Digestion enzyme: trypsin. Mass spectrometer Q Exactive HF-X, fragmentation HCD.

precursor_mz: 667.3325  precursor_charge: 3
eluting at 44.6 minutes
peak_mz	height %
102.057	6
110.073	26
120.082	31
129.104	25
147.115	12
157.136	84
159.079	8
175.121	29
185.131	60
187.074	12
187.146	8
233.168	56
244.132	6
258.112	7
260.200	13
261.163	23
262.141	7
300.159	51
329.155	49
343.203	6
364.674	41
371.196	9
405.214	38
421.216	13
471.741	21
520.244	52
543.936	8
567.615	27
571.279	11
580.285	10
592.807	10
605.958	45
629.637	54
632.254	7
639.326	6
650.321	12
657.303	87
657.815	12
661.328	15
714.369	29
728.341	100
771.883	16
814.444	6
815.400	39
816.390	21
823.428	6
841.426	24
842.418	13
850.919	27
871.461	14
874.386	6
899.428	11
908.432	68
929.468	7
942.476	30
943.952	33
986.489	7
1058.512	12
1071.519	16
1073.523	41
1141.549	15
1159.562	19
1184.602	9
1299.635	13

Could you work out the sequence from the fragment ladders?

With m/z 667.3325 and charge 3+, the precursor has a neutral mass of 1998.976 Da.

The y series goes from the C-terminus, and its starting value is water plus a proton (19.018):
y1 175.121: +156.103 = R
y3 405.214: +230.093 = a gap that could be E + T, or M + V
y4 520.244: +115.030 = D
y5 657.303: +137.059 = H
y6 728.341: +71.038 = A
y7 841.426: +113.085 = L/I
y8 942.476: +101.050 = T
y9 1071.519: +129.043 = E
y10 1184.602: +113.083 = L/I
y11 1299.635: +115.033 = D
Remainder from the last y ion to MH+: 700.35 = a gap of unknown composition

Starting from a proton (1.007), the b series reads from the N-terminus:
b2 185.131: +184.124 = a gap that could be A + L/I
b3 300.159: +115.028 = D
b4 371.196: +71.037 = A
b 816.390: +445.194 = a gap of unknown composition
b 929.468: +113.078 = L/I
b 1058.512: +129.044 = E
b 1159.562: +101.050 = T

From b 371.196, y 1299.635 and the neutral mass: 330.16 = a gap of unknown composition

Putting the steps together: [184.124 Da]DA[330.16 Da]DLETLAHD[230.093 Da]R. This is not a full sequence. Read L as L or I.

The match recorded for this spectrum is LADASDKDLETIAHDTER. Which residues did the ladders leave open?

The gap of 184.124 is LA, calculated 184.121.
The gap of 330.16 is SDK, calculated 330.154.
The gap of 230.093 is TE, calculated 230.090.
The whole peptide comes to 1998.949 Da, against 1998.976 measured.

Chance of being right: 0.99
Interpreted peaks: 728.341 is y6, 657.303 is y5, 157.136 is a2, 908.432 is y16++, 185.131 is b2, 629.637 is y17+++, 520.244 is y4, 300.159 is b3, 329.155 is y5++, 605.958 is y16+++, 364.674 is y6++, 815.400 is y14++, 405.214 is y3, 943.952 is y17++, 942.476 is y8, 175.121 is y1, 714.369 is y12++, 567.615 is y15+++, 850.919 is y15++, 110.073 is imm. H, 841.426 is y7, 471.741 is y8++, 816.390 is b8, 1159.562 is b11, 1071.519 is y9, 771.883 is y13++, 1141.549 is b11-H2O, 661.328 is p-H2O+++, 421.216 is y7++, 1299.635 is y11, 187.074 is internal AD, 1058.512 is b10, 650.321 is y11++, 899.428 is y16-H2O++, 571.279 is b11-H2O++, 580.285 is b11++, 592.807 is y10++, 1184.602 is y10, 371.196 is b4, 159.079 is internal AS, 929.468 is b9, 258.112 is internal ADA, 244.132 is internal DK, 343.203 is a4, 102.057 is imm. E